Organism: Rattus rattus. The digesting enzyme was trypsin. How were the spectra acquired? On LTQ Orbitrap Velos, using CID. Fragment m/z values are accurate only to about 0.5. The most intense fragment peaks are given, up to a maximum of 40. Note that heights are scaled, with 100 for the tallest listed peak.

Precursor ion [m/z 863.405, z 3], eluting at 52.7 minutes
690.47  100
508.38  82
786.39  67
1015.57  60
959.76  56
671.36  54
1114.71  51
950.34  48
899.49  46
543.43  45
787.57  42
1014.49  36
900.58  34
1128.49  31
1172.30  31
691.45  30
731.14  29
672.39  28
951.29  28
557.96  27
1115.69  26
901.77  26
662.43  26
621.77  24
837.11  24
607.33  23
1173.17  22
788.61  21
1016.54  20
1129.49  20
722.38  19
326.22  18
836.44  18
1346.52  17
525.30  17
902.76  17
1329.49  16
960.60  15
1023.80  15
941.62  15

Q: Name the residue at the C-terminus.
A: R (arginine).

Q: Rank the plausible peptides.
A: (itraq8)-THFPLDVQW(diox)NDLDYM(ox)DAR
Confidence: strong

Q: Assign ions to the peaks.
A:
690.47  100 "b(3)"
508.38  82 "y(4)"
786.39  67 "y(6)"
1015.57  60 "b(6)"
959.76  56 "b(13)++"
671.36  54 "y(5)"
1114.71  51 "b(7) or b(15)++"
950.34  48 "y(15)++"
899.49  46 "y(7)"
543.43  45 "b(2)"
787.57  42 "none"
1014.49  36 "y(8)"
900.58  34 "none"
1128.49  31 "y(9)"
1172.30  31 "b(16)++"
691.45  30 "b(3) 13C"
731.14  29 "b(9)++"
672.39  28 "y(5) 13C"
951.29  28 "none"
557.96  27 "b(7)++"
1115.69  26 "none"
901.77  26 "none"
662.43  26 "a(3)"
621.77  24 "b(8)++"
837.11  24 "none"
607.33  23 "none"
1173.17  22 "none"
788.61  21 "none"
1016.54  20 "b(6) 13C"
1129.49  20 "y(9) 13C"
722.38  19 "none"
326.22  18 "none"
836.44  18 "none"
1346.52  17 "y(10)"
525.30  17 "b(2)-H2O"
902.76  17 "none"
1329.49  16 "none"
960.60  15 "none"
1023.80  15 "y(16)++"
941.62  15 "none"

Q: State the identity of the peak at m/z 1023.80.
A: m/z 1023.80 is identified as y(16)++, representing the last 16 residues (FPLDVQWNDLDYMDAR), charge 2+.

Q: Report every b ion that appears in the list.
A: b2, b3, b6, b7, b8, b9, b13 and b16.

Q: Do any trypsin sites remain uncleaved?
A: No.